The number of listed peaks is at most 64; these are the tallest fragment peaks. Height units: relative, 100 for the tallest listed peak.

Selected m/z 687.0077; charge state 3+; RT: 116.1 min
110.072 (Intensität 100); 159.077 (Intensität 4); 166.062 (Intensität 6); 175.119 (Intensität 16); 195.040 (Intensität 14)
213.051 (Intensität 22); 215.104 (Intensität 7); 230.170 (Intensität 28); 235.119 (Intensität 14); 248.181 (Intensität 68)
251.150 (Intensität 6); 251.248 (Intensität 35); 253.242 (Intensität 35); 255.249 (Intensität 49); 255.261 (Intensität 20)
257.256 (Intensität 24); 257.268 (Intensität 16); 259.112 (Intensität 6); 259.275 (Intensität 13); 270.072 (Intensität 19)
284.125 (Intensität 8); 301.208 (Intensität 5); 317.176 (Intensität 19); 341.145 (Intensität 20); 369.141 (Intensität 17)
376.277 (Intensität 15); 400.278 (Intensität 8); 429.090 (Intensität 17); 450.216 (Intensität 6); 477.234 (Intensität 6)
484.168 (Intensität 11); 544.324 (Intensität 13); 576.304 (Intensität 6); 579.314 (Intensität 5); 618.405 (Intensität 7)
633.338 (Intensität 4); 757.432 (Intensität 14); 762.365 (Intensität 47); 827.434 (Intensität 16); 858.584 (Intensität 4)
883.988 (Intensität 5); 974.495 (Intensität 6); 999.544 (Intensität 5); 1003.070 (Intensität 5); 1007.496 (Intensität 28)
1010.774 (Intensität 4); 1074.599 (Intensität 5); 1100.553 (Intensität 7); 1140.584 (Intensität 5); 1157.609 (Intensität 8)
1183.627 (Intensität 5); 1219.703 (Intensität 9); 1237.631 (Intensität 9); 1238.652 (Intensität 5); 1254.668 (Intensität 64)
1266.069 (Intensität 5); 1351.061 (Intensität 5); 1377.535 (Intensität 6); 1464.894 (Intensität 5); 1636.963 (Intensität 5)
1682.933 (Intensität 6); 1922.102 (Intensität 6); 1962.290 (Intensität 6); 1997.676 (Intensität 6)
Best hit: (tmt)-C(cam)SVADHWFPADLQQR (very high, 99%)
Mods: a TMT 6/10/11-plex tag on the N-terminus and carbamidomethylation on C1 | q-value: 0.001 | Order taken from the database: C1-S2, A4-D5, P9-D11, L12-Q14
Fragment annotation:
  110.072 immonium H
  175.119 y1
  230.170 tag ion
  284.125 int PAD
  450.216 b6^2
  477.234 b2
  544.324 y4
  576.304 b3
  762.365 b5
  827.434 y7
  974.495 y8

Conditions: The biological material was derived from Cyprinodon variegatus. Digest: trypsin. Instrument = LTQ Orbitrap Elite.